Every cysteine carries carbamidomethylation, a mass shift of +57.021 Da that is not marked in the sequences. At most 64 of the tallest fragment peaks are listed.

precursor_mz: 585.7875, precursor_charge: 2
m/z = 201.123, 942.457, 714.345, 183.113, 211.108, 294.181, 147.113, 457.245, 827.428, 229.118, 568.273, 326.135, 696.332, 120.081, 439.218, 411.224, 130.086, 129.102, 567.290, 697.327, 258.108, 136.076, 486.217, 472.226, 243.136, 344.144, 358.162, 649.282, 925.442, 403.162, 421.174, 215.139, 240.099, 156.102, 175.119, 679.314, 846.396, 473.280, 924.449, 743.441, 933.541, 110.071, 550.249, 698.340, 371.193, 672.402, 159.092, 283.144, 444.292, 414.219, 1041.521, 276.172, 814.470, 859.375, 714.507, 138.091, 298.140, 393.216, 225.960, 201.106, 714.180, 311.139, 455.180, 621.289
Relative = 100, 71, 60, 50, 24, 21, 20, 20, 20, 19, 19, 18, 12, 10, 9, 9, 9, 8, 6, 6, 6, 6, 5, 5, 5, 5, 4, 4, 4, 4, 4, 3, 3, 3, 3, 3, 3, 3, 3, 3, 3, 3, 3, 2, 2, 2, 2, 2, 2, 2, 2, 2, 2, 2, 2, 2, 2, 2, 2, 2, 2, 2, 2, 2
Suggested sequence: EVDLEQYFK - near certain, 99%
PTMs: none
Chemical formula: C54H79N11O18
Error: -0.0 ppm
Matched intensity: 77%
Backbone bonds with an ion: 7 of 8
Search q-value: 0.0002
Protein's organism: Scophthalmus maximus
Identified fragments: {"147.113": "y1", "294.181": "y2", "457.245": "y3", "714.345": "y5", "827.428": "y6", "414.219": "y6++", "942.457": "y7", "1041.521": "y8", "229.118": "b2", "344.144": "b3", "129.102": "y1-H2O", "130.086": "y1-NH3", "276.172": "y2-H2O", "567.290": "y4-H2O", "568.273": "y4-NH3", "924.449": "y7-H2O", "211.108": "b2-H2O", "326.135": "b3-H2O", "439.218": "b4-H2O", "201.123": "a2", "215.139": "int. LE-CO", "240.099": "int. EQ-H2O", "243.136": "int. LE", "258.108": "int. EQ", "283.144": "int. YF-CO", "311.139": "int. YF", "358.162": "int. DLE", "371.193": "int. LEQ", "403.162": "int. EQY-H2O", "421.174": "int. EQY", "486.217": "int. DLEQ", "120.081": "imm(F)", "136.076": "imm(Y)"}

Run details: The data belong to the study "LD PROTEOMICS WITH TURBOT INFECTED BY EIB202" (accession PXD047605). The specimen is from Scophthalmus maximus. Sample conditions: material: liver lipid droplets; time: 48 hours post-injection; treatment: PBS injection (control). Proteins were subjected to digestion with trypsin. Measured on Q Exactive HF (HCD).